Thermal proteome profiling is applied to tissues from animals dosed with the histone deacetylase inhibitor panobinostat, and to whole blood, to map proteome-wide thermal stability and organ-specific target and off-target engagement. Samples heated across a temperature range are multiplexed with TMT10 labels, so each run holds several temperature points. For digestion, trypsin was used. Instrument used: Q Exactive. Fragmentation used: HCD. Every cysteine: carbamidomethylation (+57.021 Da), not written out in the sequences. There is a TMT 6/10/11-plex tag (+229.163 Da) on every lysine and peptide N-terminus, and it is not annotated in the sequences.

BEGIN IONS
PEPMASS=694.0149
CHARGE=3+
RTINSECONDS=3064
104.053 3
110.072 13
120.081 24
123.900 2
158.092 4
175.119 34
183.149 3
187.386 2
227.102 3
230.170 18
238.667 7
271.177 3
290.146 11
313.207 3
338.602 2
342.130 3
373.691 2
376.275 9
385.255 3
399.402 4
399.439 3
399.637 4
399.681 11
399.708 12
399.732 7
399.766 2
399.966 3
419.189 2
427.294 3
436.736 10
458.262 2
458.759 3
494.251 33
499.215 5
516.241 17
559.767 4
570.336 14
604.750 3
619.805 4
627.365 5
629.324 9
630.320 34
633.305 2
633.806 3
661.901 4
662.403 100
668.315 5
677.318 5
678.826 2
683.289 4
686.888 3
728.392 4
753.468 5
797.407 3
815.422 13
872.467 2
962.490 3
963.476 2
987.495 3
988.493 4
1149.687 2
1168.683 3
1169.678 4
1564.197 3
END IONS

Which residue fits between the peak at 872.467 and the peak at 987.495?
That is a gap of 115.028, so it matches aspartate (D) (residue mass 115.027).

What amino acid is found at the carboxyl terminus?
R, arginine.

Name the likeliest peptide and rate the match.
RLEEDDMFSVLPEDR (confident, 99%)

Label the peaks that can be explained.
104.053 is imm(M), 120.081 is imm(F), 158.092 is y1-17, 175.119 is y1, 230.170 is intact tag, 290.146 is y2, 342.130 is PED internal, 419.189 is y3, 436.736 is b5^2, 494.251 is b6^2, 499.215 is y4-17, 516.241 is y4, 559.767 is b7^2, 629.324 is y5, 633.305 is b8^2, 633.806 is b8^2 13C, 728.392 is y6, 797.407 is y7-18, 815.422 is y7, 872.467 is b5, 962.490 is y8, 987.495 is b6

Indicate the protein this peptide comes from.
ATP-binding cassette subfamily C member 4 (Abcc4, F1M3J4), residues 38 to 52.